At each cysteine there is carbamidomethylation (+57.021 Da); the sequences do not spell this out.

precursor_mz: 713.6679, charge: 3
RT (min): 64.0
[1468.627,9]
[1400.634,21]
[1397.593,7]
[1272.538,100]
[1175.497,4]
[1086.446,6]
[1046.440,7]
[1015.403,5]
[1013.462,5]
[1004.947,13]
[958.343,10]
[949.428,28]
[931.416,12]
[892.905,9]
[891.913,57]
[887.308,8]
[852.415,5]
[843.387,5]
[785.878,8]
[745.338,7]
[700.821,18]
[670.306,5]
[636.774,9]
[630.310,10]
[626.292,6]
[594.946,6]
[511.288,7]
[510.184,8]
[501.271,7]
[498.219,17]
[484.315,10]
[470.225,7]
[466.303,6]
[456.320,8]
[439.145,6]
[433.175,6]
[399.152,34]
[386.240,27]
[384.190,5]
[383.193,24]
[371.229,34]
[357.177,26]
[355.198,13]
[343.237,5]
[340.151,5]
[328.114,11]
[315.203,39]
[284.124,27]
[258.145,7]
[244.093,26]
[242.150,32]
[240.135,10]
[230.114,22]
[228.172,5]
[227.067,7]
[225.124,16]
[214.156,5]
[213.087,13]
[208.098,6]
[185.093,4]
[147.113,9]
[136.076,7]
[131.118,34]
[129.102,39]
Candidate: IQDPDAVKPEDWDEDAPAK
Probability correct: 99%
PTMs: none; Elemental formula: C93H139N23O35; Calculated mass: 2137.9804 Da; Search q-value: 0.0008; Protein: Calnexin (canx, F1QKS4); Order not fixed by the main ion series: A6-V7, P17-A18
Identified fragments:
[1468.627,9] = none
[1400.634,21] = y12
[1397.593,7] = none
[1272.538,100] = y11
[1175.497,4] = y10
[1086.446,6] = none
[1046.440,7] = y9
[1015.403,5] = none
[1013.462,5] = y18++
[1004.947,13] = y18-NH3++
[958.343,10] = none
[949.428,28] = y17++
[931.416,12] = y8
[892.905,9] = none
[891.913,57] = y16++
[887.308,8] = none
[852.415,5] = none
[843.387,5] = y15++
[785.878,8] = y14++
[745.338,7] = y7
[700.821,18] = y12++
[670.306,5] = none
[636.774,9] = y11++
[630.310,10] = y6
[626.292,6] = none
[594.946,6] = y16+++
[511.288,7] = internal-PDAVK
[510.184,8] = none
[501.271,7] = y5
[498.219,17] = none
[484.315,10] = none
[470.225,7] = internal-KPED
[466.303,6] = none
[456.320,8] = none
[439.145,6] = none
[433.175,6] = none
[399.152,34] = internal-DPDA
[386.240,27] = y4
[384.190,5] = none
[383.193,24] = internal-PDAV
[371.229,34] = none
[357.177,26] = b3
[355.198,13] = internal-KPE
[343.237,5] = none
[340.151,5] = b3-NH3
[328.114,11] = internal-DPD
[315.203,39] = y3
[284.124,27] = internal-PDA
[258.145,7] = none
[244.093,26] = internal-QD
[242.150,32] = b2
[240.135,10] = internal-APA
[230.114,22] = none
[228.172,5] = internal-VK
[227.067,7] = none
[225.124,16] = b2-NH3
[214.156,5] = a2
[213.087,13] = internal-DP
[208.098,6] = none
[185.093,4] = internal-DP-CO
[147.113,9] = y1
[136.076,7] = none
[131.118,34] = none
[129.102,39] = y1-H2O

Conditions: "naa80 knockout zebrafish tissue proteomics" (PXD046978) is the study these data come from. The sample analysed here came from Danio rerio. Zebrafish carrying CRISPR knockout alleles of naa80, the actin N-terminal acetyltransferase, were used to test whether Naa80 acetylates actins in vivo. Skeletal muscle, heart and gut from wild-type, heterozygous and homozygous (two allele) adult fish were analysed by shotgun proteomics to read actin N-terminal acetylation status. Digested with trypsin. Mass spectrometer Orbitrap Exploris 480, fragmentation HCD.